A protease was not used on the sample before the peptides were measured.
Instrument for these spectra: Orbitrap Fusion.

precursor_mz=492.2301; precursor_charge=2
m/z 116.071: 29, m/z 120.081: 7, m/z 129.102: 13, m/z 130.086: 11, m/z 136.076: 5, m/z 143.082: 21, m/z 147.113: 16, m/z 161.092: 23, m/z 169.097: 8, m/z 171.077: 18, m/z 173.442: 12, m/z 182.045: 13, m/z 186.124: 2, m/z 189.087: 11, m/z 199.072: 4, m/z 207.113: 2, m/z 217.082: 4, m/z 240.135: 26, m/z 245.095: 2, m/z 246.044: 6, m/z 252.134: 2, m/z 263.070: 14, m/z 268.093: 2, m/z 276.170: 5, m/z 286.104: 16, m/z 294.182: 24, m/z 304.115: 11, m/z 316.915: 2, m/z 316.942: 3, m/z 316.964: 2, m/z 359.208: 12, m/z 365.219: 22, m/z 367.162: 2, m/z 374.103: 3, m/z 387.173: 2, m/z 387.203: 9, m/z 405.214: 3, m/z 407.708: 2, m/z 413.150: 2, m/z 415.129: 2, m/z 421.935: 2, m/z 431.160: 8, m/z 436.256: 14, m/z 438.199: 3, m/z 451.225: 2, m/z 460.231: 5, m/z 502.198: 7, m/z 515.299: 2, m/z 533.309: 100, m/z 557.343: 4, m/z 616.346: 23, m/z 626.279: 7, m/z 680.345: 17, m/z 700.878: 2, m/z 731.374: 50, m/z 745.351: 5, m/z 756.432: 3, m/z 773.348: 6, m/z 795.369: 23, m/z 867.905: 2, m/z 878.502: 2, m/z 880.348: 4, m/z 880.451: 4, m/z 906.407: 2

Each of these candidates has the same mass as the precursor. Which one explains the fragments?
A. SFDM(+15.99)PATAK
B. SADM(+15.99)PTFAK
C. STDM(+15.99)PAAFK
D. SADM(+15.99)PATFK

Candidate C, STDM(+15.99)PAAFK. The matched b and y ions number 1 for A, 2 for B, 9 for C and 2 for D.

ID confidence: 99%
Assignments: 147.113 y(1); 294.182 y(2); 365.219 y(3); 436.256 y(4); 533.309 y(5); 680.345 y(6); 795.369 y(7); 189.087 b(2); 304.115 b(3); 129.102 y(1)-H2O; 130.086 y(1)-NH3; 276.170 y(2)-H2O; 616.346 y(6)-CH4SO; 731.374 y(7)-CH4SO; 171.077 b(2)-H2O; 286.104 b(3)-H2O; 626.279 b(7)-CH4SO; 773.348 b(8)-CH4SO; 161.092 a(2); 460.231 prec-CH4SO++; 143.082 internal-AA; 169.097 internal-PA; 199.072 internal-TD-H2O; 217.082 internal-TD; 240.135 internal-PAA; 245.095 internal-M(+15.99)P; 263.070 internal-DM(+15.99); 387.173 internal-M(+15.99)PAA; 387.203 internal-PAAF; 431.160 internal-DM(+15.99)PA; 120.081 immonium F